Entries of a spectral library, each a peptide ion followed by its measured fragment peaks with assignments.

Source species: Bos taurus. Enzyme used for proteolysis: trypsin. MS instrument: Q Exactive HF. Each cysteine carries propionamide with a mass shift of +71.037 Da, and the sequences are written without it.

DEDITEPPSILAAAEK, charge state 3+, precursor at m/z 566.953
    129.102 [125] y1-18
    147.113 [144] y1
    181.061 [160]
    195.113 [79] internal-PP
    199.071 [76]
    201.123 [225] internal-SI
    213.087 [78] internal-TE-18
    217.081 [532] a2
    217.136 [130]
    229.118 [87] internal-DI
    231.097 [118] internal-TE
    245.077 [474] b2
    264.134 [86] internal-PPS-18
    276.156 [79] y2
    282.144 [108] internal-PPS
    312.154 [134]
    342.092 [86] b3-18
    347.192 [92] y3
    360.103 [714] b3
    418.228 [175] y4
    441.197 [74]
    445.192 [89]
    450.263 [170] y9^2
    489.267 [359] y5
    489.784 [256] y10-18^2
    498.789 [1000] y10^2
    556.219 [93] b5-18
    572.182 [107]
    602.350 [365] y6
    604.324 [90]
    685.265 [126] b6-18
    703.278 [73] b6
    715.430 [134] y7
    784.450 [77] y8-18
    802.468 [225] y8
    850.468 [70]
    889.450 [178]
    899.512 [450] y9
    978.559 [92] y10-18
    996.572 [212] y10
Chance of being right: 99%

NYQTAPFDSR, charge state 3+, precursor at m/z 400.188
    84.045 [224] immonium Q-17
    84.081 [301]
    86.097 [763]
    88.040 [322] immonium D
    101.071 [125] immonium Q
    102.055 [210]
    104.053 [193]
    120.081 [355] immonium F
    129.102 [272]
    136.076 [794] immonium Y
    147.112 [155]
    169.097 [158]
    175.119 [454] y1
    185.164 [317]
    186.124 [986]
    212.102 [176]
    213.159 [174]
    214.118 [247]
    217.133 [143]
    250.118 [167] a2
    262.151 [1000] y2
    268.154 [283]
    274.188 [253]
    311.152 [291] y5^2
    345.224 [133]
    377.178 [291] y3
    385.246 [189]
    390.207 [234]
    391.729 [184]
    406.171 [128] b3
    474.268 [286]
    489.211 [138] b4-18
    507.215 [180] b4
    508.289 [258]
    524.247 [299] y4
    563.255 [234]
    573.336 [155]
    587.350 [935]
    588.341 [345]
    621.299 [565] y5
Chance of being right: 99%